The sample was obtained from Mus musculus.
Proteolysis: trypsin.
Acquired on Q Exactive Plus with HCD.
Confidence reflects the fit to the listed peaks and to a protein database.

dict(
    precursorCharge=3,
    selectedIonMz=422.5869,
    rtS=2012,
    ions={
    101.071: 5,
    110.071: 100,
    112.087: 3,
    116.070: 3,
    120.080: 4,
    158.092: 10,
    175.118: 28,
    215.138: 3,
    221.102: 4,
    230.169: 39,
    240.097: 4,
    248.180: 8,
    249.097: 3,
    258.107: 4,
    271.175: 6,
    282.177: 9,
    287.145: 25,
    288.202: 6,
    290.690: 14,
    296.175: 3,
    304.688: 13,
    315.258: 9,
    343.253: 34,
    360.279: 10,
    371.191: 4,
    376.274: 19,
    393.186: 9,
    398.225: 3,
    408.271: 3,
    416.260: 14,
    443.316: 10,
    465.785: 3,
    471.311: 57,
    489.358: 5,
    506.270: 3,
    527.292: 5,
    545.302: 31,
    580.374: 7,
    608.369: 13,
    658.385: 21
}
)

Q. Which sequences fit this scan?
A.
- (tmt)-LQHLEQLR (confidence 0.99)

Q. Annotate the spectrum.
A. 110.071 is imm. H; 471.311 is b(2); 230.169 is whole tag; 343.253 is b(1); 545.302 is y(4); 175.118 is y(1); 658.385 is y(5); 416.260 is y(3); 304.688 is b(3)(2+); 608.369 is b(3); 443.316 is a(2); 158.092 is y(1)-17; 315.258 is a(1); 580.374 is a(3); 271.175 is y(2)-17; 288.202 is y(2); 527.292 is y(4)-18; 101.071 is imm. Q; 240.097 is internal-EQ-18; 258.107 is internal-EQ; 371.191 is internal-LEQ; 296.175 is b(3)-17(2+); 112.087 is imm. R-17; 398.225 is y(6)(2+)

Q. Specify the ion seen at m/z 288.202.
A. The ion y(2) accounts for m/z 288.202: the last 2 residues (LR), charge 1+.